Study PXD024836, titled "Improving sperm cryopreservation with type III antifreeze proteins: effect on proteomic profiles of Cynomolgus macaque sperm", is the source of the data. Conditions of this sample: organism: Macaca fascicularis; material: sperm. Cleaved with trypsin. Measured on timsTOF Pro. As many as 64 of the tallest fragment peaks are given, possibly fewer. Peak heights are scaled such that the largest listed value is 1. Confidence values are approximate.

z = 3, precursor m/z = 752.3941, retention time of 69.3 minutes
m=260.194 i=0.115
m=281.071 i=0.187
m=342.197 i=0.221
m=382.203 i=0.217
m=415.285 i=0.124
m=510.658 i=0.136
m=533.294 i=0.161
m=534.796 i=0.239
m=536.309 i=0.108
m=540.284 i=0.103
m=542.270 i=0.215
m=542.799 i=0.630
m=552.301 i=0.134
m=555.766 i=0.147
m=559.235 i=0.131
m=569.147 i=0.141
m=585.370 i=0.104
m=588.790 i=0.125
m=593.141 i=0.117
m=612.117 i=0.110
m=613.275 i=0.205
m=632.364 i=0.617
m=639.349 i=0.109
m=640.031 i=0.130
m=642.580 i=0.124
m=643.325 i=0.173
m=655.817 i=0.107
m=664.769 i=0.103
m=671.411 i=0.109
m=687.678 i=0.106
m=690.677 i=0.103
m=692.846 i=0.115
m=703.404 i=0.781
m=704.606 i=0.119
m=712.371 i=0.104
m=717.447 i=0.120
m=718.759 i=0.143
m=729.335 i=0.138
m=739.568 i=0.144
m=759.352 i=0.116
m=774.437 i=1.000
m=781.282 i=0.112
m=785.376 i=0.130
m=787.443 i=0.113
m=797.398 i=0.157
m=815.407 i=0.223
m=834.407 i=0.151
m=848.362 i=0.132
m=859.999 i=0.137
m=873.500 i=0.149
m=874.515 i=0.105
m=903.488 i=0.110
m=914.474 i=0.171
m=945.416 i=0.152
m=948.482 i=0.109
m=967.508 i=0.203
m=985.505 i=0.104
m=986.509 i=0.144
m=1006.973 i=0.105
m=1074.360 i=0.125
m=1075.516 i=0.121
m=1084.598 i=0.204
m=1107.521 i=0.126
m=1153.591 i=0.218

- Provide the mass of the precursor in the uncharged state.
  Neutral mass: 2254.160 Da; formula: (m/z − 1.00728) × 3.

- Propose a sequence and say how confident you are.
  LIDAETTAVAWPNVAAVSITGR [0.99]

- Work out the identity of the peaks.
  533.294 = y5, 632.364 = y6, 703.404 = y7, 774.437 = y8, 873.500 = y9, 1084.598 = y11, 542.799 = y11 2+, 342.197 = b3, 542.270 = b5, 643.325 = b6, 815.407 = b8, 914.474 = b9, 985.505 = b10, 712.371 = y14-NH3 2+, 948.482 = y19-H2O 2+, 797.398 = b8-H2O, 967.508 = b10-H2O, 1153.591 = b11-H2O, 382.203 = int. PNVA

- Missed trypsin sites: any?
  None present.

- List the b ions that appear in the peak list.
  b3, b5, b6, b8, b9 and b10.